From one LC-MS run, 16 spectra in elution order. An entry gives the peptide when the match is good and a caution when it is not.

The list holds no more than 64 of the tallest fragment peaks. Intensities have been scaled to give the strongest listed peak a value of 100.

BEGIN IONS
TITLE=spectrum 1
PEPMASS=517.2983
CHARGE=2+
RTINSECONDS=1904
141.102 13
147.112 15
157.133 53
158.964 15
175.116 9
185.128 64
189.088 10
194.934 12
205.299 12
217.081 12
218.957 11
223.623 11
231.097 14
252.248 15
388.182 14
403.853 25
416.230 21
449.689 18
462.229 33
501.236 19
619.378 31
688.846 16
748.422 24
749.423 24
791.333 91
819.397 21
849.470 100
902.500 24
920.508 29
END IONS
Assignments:
mz,ion
147.11,y1
619.38,y5
748.42,y6
849.47,y7
920.51,y8
185.13,b2
416.23,y7-H2O(2+)
902.50,y8-H2O
157.13,a2
231.10,internal TE
Putative peptide: IATETK(cam)VSK, 70% / something unlisted, 30%
Precursor neutral mass: 1032.582 Da

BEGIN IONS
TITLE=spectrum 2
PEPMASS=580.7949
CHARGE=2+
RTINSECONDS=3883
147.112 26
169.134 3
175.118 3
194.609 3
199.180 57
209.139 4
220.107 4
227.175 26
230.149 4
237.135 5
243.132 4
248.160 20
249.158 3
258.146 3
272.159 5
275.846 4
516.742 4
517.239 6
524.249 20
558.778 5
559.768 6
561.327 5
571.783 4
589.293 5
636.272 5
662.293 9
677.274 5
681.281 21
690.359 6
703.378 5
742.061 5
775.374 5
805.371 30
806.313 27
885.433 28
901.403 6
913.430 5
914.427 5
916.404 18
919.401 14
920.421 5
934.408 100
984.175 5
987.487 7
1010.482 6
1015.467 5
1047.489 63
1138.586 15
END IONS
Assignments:
mz,ion
147.11,y1
248.16,y2
805.37,y7
934.41,y8
1047.49,y9
524.25,y9(2+)
227.18,b2
913.43,b8
230.15,y2-H2O
916.40,y8-H2O
199.18,a2
885.43,a8
571.78,precursor-H2O(2+)
243.13,internal LE
914.43,b8 isotope
Putative peptide: ILESEGYVTK + a sodium ion in place of a proton (+21.982 Da) (site open), 90%
Precursor neutral mass: 1159.575 Da

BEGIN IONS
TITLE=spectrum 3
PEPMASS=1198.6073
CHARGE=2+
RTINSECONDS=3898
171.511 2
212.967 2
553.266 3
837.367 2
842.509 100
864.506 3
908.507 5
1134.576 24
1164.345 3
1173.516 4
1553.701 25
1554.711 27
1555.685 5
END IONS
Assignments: nothing assigned
Putative peptide: no peptide assigned
Precursor neutral mass: 2395.200 Da

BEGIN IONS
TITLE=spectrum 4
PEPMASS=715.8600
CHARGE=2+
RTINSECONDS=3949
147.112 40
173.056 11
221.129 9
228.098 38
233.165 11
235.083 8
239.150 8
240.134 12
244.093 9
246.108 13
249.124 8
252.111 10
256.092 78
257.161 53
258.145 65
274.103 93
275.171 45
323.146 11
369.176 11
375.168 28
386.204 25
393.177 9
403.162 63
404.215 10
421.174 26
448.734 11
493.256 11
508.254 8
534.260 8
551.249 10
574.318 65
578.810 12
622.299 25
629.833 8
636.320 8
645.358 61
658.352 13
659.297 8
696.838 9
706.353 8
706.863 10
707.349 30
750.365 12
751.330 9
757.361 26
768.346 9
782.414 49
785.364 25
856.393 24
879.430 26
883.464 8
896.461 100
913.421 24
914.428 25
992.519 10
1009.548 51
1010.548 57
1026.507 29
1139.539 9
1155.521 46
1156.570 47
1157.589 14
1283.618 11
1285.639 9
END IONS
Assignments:
mz,ion
147.11,y1
275.17,y2
404.22,y3
574.32,y5
645.36,y6
782.41,y7
896.46,y8
448.73,y8(2+)
1009.55,y9
578.81,y10(2+)
173.06,b2
274.10,b3
421.17,b4
534.26,b5
785.36,b7
393.18,b7(2+)
856.39,b8
913.42,b9
1026.51,b10
1155.52,b11
1283.62,b12
257.16,y2-H2O
258.15,y2-NH3
386.20,y3-H2O
879.43,y8-NH3
992.52,y9-NH3
256.09,b3-H2O
403.16,b4-H2O
768.35,b7-NH3
246.11,a3
757.36,a7
706.35,precursor-H2O(2+)
221.13,internal TF-CO
249.12,internal TF
252.11,internal NH
323.15,internal NHA
914.43,b9 isotope
1010.55,y9 isotope
Putative peptide: DGTFINHAGLEQK at M+1, 99%
Elemental formula: C62H96N18O21 | Matched intensity: 77% | Cleavages seen: 11 of 12 | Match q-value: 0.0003 | Precursor neutral mass: 1429.705 Da (M+1 peak)

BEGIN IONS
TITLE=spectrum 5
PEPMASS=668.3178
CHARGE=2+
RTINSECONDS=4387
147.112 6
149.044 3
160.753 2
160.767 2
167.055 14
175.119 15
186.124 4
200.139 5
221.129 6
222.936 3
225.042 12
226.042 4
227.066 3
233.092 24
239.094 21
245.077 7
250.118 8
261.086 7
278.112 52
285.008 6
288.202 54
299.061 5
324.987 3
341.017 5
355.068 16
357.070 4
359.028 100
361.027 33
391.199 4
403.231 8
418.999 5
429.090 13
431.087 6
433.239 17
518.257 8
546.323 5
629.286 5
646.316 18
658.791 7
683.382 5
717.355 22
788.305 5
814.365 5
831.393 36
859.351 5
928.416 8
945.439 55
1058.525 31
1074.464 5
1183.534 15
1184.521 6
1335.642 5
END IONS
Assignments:
mz,ion
175.12,y1
288.20,y2
403.23,y3
518.26,y4
646.32,y5
717.36,y6
831.39,y7
945.44,y8
1058.53,y9
278.11,b2
391.20,b3
629.29,y5-NH3
814.37,y7-NH3
928.42,y8-NH3
261.09,b2-NH3
250.12,a2
Putative peptide: YNLNNAQN(deam)DLR, 99%
Elemental formula: C55H86N18O21 | Matched intensity: 46% | Cleavages seen: 9 of 10 | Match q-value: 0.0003 | Protein: Uncharacterized protein (Bd2726, Q6MJP4) | Taxon: Bdellovibrio bacteriovorus | Precursor neutral mass: 1334.621 Da

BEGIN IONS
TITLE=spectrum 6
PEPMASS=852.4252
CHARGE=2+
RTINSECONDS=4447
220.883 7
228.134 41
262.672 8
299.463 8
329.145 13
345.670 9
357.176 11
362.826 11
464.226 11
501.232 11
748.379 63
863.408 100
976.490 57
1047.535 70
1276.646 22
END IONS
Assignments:
mz,ion
464.23,y4
748.38,y7
863.41,y8
976.49,y9
1047.54,y10
1276.65,y12
228.13,b2
357.18,b3
329.15,internal QEA
Putative peptide: VQEATQAIN(deam)NVAGTMR, 95%
Elemental formula: C69H118N22O26S | Matched intensity: 88% | Cleavages seen: 8 of 15 | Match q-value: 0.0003 | Protein: Uncharacterized protein (B9G79_15745, A0A1Z3NBU3) | Taxon: Bdellovibrio bacteriovorus | Precursor neutral mass: 1702.836 Da

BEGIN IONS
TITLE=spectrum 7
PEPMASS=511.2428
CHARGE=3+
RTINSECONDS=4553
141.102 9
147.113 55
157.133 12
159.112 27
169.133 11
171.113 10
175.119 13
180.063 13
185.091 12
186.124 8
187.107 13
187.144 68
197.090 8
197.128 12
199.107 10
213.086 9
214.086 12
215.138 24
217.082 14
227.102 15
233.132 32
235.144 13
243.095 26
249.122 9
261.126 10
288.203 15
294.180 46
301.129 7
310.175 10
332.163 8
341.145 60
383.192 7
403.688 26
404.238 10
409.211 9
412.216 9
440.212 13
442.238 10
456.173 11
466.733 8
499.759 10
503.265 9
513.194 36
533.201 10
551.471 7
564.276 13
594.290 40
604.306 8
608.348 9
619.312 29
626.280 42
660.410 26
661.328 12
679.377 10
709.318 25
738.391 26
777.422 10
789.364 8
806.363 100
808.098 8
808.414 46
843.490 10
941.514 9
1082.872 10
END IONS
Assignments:
mz,ion
147.11,y1
294.18,y2
409.21,y3
594.29,y5
709.32,y6
806.36,y7
403.69,y7(2+)
171.11,b2
383.19,b4
626.28,b6
341.15,internal PEN
440.21,internal PENV
456.17,internal DPEN
513.19,internal PDGQD
Putative peptide: VADPENVPDGQDFK at M+1, 99%
Elemental formula: C66H99N17O25 | Matched intensity: 40% | Cleavages seen: 9 of 13 | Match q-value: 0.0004 | Protein: Glutamine--tRNA ligase (glnS, Q6MN89) | Taxon: Bdellovibrio bacteriovorus | Precursor neutral mass: 1530.707 Da (M+1 peak)

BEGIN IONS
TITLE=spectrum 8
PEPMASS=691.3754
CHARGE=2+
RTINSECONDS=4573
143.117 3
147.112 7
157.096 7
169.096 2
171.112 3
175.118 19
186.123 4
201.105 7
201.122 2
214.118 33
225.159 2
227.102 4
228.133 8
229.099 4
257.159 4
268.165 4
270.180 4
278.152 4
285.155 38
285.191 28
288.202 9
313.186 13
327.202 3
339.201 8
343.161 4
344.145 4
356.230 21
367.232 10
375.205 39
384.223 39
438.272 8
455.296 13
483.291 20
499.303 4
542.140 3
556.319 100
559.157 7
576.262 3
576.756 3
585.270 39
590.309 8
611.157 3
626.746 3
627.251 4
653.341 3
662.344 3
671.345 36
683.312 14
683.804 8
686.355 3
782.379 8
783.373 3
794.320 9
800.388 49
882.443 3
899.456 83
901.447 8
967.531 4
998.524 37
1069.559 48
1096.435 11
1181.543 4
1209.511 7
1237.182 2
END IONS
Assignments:
mz,ion
175.12,y1
556.32,y5
671.35,y6
800.39,y7
899.46,y8
998.52,y9
1069.56,y10
157.10,b2
214.12,b3
313.19,b4
384.22,b5
483.29,b6
257.16,y2-NH3
782.38,y7-H2O
186.12,a3
285.19,a4
356.23,a5
455.30,a6
143.12,internal VA-CO
171.11,internal VA
228.13,internal QV
270.18,internal VAV
285.16,internal GGVA
327.20,internal GVAV
344.15,internal VEN(deam)
Putative peptide: VGGVAVVEN(deam)GPQVR, 99%
Elemental formula: C59H100N18O20 | Matched intensity: 69% | Cleavages seen: 9 of 13 | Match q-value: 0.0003 | Protein: Transcription elongation factor GreA/GreB C-terminal domain-containing protein (Bd3631, Q6MHB9) | Taxon: Bdellovibrio bacteriovorus | Precursor neutral mass: 1380.736 Da

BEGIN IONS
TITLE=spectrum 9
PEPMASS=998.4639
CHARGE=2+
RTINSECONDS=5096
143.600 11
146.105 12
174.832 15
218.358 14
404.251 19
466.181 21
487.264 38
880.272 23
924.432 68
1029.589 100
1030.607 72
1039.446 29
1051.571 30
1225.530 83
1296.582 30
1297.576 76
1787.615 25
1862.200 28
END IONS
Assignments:
mz,ion
487.26,y4
924.43,y8
1039.45,y9
1225.53,y10
1296.58,y11
1297.58,y11 isotope
Putative peptide: GGNQDLLAWDHANDQPSR at M+2, 90%
Elemental formula: C83H124N28O30 | Matched intensity: 47% | Cleavages seen: 5 of 17 | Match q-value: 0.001 | Protein: Putative Flp pilus-assembly TadG-like N-terminal domain-containing protein (Bd0148, Q6MRD9) | Taxon: Bdellovibrio bacteriovorus | Precursor neutral mass: 1994.913 Da (M+2 peak)

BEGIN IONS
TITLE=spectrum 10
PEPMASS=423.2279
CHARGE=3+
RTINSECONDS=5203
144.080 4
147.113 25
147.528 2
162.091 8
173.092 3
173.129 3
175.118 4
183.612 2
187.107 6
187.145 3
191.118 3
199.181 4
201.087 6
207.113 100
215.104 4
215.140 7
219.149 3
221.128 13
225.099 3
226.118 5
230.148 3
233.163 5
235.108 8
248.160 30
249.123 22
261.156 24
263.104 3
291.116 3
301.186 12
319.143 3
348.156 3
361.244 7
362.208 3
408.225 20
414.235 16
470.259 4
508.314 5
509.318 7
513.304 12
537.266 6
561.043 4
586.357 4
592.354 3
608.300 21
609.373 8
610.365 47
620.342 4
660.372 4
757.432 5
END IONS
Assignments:
mz,ion
147.11,y1
261.16,y2
408.23,y3
537.27,y4
608.30,y5
414.24,b4
513.30,b5
660.37,b6
348.16,internal FAE
Putative peptide: AKVDVFAEFNK, 99%
Elemental formula: C59H90N14O17 | Matched intensity: 26% | Cleavages seen: 7 of 10 | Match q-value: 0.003 | Protein: Uncharacterized protein (B9G79_05615, A0A1Z3N6G4) | Taxon: Bdellovibrio bacteriovorus | Precursor neutral mass: 1266.662 Da

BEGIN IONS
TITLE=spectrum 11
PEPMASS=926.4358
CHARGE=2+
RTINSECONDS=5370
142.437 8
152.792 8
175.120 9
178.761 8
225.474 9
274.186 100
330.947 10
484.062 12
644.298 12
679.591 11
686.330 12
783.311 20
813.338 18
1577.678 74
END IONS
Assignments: nothing assigned
Putative peptide: unknown
Precursor neutral mass: 1850.857 Da

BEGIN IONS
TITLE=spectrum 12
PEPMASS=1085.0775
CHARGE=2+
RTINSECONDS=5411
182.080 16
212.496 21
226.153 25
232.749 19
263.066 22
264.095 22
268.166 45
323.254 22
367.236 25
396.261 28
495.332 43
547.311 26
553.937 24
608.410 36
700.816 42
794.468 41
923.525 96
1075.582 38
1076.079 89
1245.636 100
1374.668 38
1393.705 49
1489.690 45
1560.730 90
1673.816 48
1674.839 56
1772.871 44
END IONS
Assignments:
mz,ion
547.31,y5
1245.64,y12
1374.67,y13
1489.69,y14
1560.73,y15
1673.82,y16
1772.87,y17
226.15,b2
396.26,b4
495.33,b5
608.41,b6
794.47,b8
923.53,b9
1075.58,precursor-H2O(2+)
1076.08,precursor-NH3(2+)
268.17,internal PAV
Putative peptide: KPAVVLADEPTANLDSVTAEK at M+1, 90%
Elemental formula: C94H158N24O34 | Matched intensity: 72% | Cleavages seen: 8 of 20 | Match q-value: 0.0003 | Precursor neutral mass: 2168.140 Da (M+1 peak)

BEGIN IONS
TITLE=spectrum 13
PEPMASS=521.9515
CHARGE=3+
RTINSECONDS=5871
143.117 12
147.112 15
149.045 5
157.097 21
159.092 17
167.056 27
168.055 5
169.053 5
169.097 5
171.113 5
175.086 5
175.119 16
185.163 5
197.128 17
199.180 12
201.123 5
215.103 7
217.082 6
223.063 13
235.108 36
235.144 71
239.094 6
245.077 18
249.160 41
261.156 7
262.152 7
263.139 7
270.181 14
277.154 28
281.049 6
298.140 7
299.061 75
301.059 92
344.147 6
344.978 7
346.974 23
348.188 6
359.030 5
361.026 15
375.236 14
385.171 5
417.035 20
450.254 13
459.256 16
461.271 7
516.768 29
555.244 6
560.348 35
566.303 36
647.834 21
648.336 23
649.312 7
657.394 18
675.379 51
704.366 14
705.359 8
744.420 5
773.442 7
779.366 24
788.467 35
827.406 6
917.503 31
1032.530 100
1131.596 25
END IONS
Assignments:
mz,ion
175.12,y1
262.15,y2
375.24,y3
560.35,y4
675.38,y5
788.47,y6
917.50,y7
459.26,y7(2+)
1032.53,y8
516.77,y8(2+)
1131.60,y9
566.30,y9(2+)
647.83,y10(2+)
157.10,b2
270.18,b3
450.25,y7-H2O(2+)
344.15,internal VDE
648.34,y10(2+) isotope
Putative peptide: GVIYVDEIDK(cam)ISR, 90%
Elemental formula: C69H114N18O23 | Matched intensity: 40% | Cleavages seen: 11 of 12 | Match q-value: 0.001 | Protein: ATP-dependent Clp protease ATP-binding subunit ClpX (clpX, Q6MH12) | Taxon: Bdellovibrio bacteriovorus | Precursor neutral mass: 1562.833 Da

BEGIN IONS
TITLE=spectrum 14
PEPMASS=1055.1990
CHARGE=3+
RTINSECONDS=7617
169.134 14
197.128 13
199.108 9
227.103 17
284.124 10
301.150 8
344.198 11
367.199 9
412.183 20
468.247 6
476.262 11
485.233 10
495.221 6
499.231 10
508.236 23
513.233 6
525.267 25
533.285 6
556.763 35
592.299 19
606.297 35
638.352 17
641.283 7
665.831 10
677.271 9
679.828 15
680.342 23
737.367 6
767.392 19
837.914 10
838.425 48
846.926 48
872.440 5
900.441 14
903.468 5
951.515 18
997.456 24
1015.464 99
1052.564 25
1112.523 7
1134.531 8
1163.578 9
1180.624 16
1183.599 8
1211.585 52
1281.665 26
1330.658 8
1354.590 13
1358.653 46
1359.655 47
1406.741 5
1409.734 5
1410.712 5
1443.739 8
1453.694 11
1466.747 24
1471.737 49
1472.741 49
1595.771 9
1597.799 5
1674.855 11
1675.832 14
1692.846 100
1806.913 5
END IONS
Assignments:
mz,ion
367.20,y3
468.25,y4
525.27,y5
638.35,y6
767.39,y7
838.43,y8
951.52,y9
1052.56,y10
1180.62,y11
1281.67,y12
1409.73,y13
1466.75,y14
1692.85,y16
846.93,y16(2+)
903.47,y17(2+)
476.26,b5
533.29,b6
737.37,b8
900.44,b9
1015.46,b10
508.24,b10(2+)
1112.52,b11
556.76,b11(2+)
1211.59,b12
606.30,b12(2+)
1358.65,b13
679.83,b13(2+)
1471.74,b14
1163.58,b22(2+)
1675.83,y16-NH3
837.91,y16-H2O(2+)
997.46,b10-H2O
499.23,b10-H2O(2+)
872.44,a9
1330.66,a13
1443.74,a14
169.13,internal PV-CO
197.13,internal PV
199.11,internal PE-CO
227.10,internal PE
284.12,internal PEG
344.20,internal PVF
412.18,internal PEGQ
513.23,internal PEGQT
1359.66,b13 isotope
1472.74,b14 isotope
Putative peptide: PAGLHGFGYDPVFIPEGQTQTLAELGTGYK, 99%
Elemental formula: C146H215N35O44 | Matched intensity: 86% | Cleavages seen: 21 of 29 | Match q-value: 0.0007 | Protein: dITP/XTP pyrophosphatase (Bd2701, Q6MJR8) | Taxon: Bdellovibrio bacteriovorus | Precursor neutral mass: 3162.575 Da

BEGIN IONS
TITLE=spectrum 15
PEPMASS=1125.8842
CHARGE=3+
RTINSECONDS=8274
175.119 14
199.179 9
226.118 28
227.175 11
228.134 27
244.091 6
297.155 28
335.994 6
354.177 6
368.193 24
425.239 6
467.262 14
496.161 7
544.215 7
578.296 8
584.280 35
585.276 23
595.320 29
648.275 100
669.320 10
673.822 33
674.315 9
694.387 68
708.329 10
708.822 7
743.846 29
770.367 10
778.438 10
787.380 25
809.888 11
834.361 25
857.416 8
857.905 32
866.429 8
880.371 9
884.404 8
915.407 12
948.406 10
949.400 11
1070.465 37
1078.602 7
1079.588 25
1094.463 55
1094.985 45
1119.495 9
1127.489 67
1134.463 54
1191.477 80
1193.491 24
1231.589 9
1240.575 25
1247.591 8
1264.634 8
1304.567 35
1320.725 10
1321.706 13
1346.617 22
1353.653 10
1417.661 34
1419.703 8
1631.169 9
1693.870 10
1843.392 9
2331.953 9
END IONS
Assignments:
mz,ion
175.12,y1
648.28,y5
834.36,y6
948.41,y7
1134.46,y9
1191.48,y10
1304.57,y11
1417.66,y12
228.13,b2
595.32,b6
694.39,b7
1231.59,b12
1346.62,b13
584.28,y5-CH4SO
884.40,y7-CH4SO
1070.47,y9-CH4SO
1127.49,y10-CH4SO
1240.58,y11-CH4SO
1353.65,y12-CH4SO
578.30,b6-NH3
244.09,internal GGE
297.16,internal PQA
354.18,internal QPQ
368.19,internal PQAA
467.26,internal PQAAV
Putative peptide: VQPQAAVSDYTADQVSALILIGGENWPNM(ox)DR at M+1, 90%
Elemental formula: C146H228N40O50S | Matched intensity: 57% | Cleavages seen: 13 of 30 | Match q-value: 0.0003 | Protein: DJ-1/PfpI domain-containing protein (ydeA, Q6MH78) | Taxon: Bdellovibrio bacteriovorus | Precursor neutral mass: 3374.631 Da (M+1 peak)

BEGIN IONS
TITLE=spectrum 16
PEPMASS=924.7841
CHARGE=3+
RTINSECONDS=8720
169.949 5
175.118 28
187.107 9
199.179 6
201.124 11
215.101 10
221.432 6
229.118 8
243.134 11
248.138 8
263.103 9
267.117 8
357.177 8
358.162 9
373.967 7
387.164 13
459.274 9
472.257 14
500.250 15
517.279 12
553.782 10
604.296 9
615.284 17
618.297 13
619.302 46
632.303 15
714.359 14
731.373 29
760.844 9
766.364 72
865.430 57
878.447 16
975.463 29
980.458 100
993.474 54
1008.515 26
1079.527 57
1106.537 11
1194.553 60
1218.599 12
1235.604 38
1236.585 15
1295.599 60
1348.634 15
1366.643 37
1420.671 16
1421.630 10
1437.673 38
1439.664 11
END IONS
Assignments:
mz,ion
175.12,y1
459.27,y4
619.30,y5
766.36,y6
865.43,y7
980.46,y8
1079.53,y9
1194.55,y10
1295.60,y11
1366.64,y12
1437.67,y13
517.28,b5
632.30,b6
731.37,b7
878.45,b8
993.47,b9
1106.54,b10
1235.60,b11
1348.63,y12-H2O
1420.67,y13-NH3
387.16,b4-NH3
500.25,b5-NH3
615.28,b6-NH3
975.46,b9-H2O
248.14,a2
187.11,internal DV-CO
201.12,internal ID-CO
215.10,internal DV
229.12,internal ID
243.13,internal IE
263.10,internal FD
357.18,internal AGID
358.16,internal DIE
Putative peptide: QFAGIDVFDIEVAATDVDVFC(cam)NAVR at M+1, 99%
Elemental formula: C123H187N31O40S | Matched intensity: 84% | Cleavages seen: 18 of 24 | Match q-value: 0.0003 | Protein: NAD-binding malic protein (AZI86_14800, A0A150WKC2) | Taxon: Bdellovibrio bacteriovorus | Precursor neutral mass: 2771.330 Da (M+1 peak)

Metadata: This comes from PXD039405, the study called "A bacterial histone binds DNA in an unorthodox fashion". Enzyme used for proteolysis: trypsin. Spectra were acquired by HCD fragmentation.